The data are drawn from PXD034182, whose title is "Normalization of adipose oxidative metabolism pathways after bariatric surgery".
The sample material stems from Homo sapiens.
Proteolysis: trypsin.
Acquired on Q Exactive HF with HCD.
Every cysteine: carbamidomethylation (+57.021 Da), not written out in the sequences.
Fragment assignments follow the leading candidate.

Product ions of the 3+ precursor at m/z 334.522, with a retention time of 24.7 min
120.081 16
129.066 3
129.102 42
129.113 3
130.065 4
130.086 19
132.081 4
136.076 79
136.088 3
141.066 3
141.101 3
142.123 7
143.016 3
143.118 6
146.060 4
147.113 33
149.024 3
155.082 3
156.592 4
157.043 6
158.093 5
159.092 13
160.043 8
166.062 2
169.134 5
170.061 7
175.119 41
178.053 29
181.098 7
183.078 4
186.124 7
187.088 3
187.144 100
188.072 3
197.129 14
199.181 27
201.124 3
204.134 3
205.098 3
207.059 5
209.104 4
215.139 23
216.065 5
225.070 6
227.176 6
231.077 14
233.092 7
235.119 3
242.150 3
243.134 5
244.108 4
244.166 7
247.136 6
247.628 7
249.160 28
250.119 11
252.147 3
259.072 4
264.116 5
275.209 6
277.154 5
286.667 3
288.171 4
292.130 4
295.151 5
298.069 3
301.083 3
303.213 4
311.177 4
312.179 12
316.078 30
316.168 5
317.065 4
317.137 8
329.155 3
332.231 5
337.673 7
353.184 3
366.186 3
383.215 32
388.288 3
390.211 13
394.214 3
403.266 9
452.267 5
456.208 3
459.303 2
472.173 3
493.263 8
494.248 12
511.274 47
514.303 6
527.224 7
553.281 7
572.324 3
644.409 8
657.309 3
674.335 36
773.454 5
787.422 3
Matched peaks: 175.119: y1 +R; 312.179: y2 +H; 156.592: y2 2+; 383.215: y3 +A; 511.274: y4 +Q; 674.335: y5 +Y; 337.673: y5 2+; 787.422: y6 +L; 394.214: y6 2+; 215.139: b2 +TL; 158.093: y1-NH3; 295.151: y2-NH3; 366.186: y3-NH3; 493.263: y4-H2O; 494.248: y4-NH3; 247.628: y4-NH3 2+; 657.309: y5-NH3; 329.155: y5-NH3 2+; 197.129: b2-H2O; 187.144: a2; 199.181: int(LL-CO); 209.104: int(AH); 227.176: int(LL); 249.160: int(LY-CO); 277.154: int(LY); 292.130: int(YQ); 129.113: imm R; 136.076: imm Y
Match: TLLYQAHR 0.99
PTMs: none
Explained intensity: 51%
Backbone bonds with an ion: 6 of 7
Protein match: Neutral alpha-glucosidase AB (GANAB, Q14697)
Observed mass: 1000.544 Da
Residues whose order the peaks leave open: T1-L2